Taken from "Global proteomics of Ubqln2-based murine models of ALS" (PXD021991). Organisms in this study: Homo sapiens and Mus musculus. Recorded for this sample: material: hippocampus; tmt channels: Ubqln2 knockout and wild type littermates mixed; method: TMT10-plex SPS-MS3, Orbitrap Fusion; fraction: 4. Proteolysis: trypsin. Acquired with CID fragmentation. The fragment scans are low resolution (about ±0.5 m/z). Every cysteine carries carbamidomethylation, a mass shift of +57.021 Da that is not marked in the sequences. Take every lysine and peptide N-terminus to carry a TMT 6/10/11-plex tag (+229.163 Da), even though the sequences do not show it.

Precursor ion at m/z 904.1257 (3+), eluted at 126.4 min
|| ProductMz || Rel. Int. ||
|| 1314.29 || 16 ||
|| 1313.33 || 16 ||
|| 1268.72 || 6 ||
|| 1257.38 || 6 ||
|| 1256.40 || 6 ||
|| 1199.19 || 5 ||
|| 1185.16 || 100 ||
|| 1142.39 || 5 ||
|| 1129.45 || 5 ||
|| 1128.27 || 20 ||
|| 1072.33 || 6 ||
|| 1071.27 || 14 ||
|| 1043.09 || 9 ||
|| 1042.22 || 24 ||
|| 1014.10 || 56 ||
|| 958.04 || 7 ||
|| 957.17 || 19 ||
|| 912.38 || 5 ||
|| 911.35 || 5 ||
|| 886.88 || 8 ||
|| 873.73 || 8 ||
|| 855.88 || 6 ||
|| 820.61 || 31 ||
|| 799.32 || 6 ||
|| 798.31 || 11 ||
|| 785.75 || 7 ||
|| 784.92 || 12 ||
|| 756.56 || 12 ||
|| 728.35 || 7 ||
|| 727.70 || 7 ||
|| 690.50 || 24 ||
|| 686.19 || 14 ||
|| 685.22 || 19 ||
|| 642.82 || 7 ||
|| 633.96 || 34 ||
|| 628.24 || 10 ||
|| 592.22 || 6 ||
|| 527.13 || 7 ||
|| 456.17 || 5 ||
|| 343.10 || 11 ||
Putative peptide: NNQHTVEMTLGGGACIIGGDLPAR
Certainty: 0.99
Modifications: only the fixed ones | Calculated mass: 2709.3530 Da | Cleavages seen: 13 of 23 | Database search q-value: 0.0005 | Measured neutral mass: 2709.355 Da
Peak annotations:
* 343.10 = y_3
* 456.17 = y_4
* 592.22 = b_8(2+)
* 628.24 = y_6
* 642.82 = b_9(2+)
* 685.22 = y_7
* 727.70 = b_11(2+)
* 756.56 = b_12(2+)
* 784.92 = b_13(2+)
* 798.31 = y_8
* 799.32 = y_8 iso1
* 820.61 = b_14(2+)
* 911.35 = y_9
* 957.17 = b_16(2+)
* 1042.22 = b_18(2+)
* 1071.27 = y_10
* 1072.33 = y_10 iso1
* 1128.27 = b_20(2+)
* 1142.39 = y_11
* 1268.72 = b_23(2+)